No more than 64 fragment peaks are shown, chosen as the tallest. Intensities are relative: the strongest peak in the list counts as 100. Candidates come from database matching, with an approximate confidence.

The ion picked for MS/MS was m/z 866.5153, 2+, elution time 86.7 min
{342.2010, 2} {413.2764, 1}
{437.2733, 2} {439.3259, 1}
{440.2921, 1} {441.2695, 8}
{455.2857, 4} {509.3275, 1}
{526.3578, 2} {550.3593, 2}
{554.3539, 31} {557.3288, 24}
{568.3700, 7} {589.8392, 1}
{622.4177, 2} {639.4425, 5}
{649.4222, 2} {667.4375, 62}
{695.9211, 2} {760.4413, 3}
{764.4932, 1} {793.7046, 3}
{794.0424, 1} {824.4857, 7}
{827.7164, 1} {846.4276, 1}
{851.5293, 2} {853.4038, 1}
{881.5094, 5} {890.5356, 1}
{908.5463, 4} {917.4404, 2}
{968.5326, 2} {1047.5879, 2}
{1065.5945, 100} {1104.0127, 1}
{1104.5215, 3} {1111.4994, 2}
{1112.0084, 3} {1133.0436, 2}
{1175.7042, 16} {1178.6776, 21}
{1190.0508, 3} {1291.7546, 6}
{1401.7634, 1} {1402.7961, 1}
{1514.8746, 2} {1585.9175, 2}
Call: IVEVILPSGPGLPELAK (high)
Mods: none; Theoretical neutral mass: 1731.0182 Da; Precursor error: -1.3 ppm; Matched intensity: 88%; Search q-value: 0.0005; Order taken from the database: I1-V2, P10-L12, P13-L15
Peak assignments:
- 342.20: b3
- 413.28: a4
- 441.27: b4
- 455.29: int EVIL
- 526.36: a5
- 554.35: b5
- 557.33: y5
- 589.84: y12^2
- 639.44: a6
- 649.42: b6-18
- 667.44: b6
- 695.92: y14^2
- 760.44: y15^2
- 764.49: b7
- 824.49: y8
- 851.53: b8
- 881.51: y9
- 890.54: b9-18
- 908.55: b9
- 968.53: y10
- 1047.59: y11-18
- 1065.59: y11
- 1175.70: b12
- 1178.68: y12
- 1291.75: y13
- 1514.87: b15
- 1585.92: b16

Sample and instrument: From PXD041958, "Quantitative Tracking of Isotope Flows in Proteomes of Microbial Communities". Enzyme: trypsin. These are CID spectra acquired on LTQ Orbitrap Velos.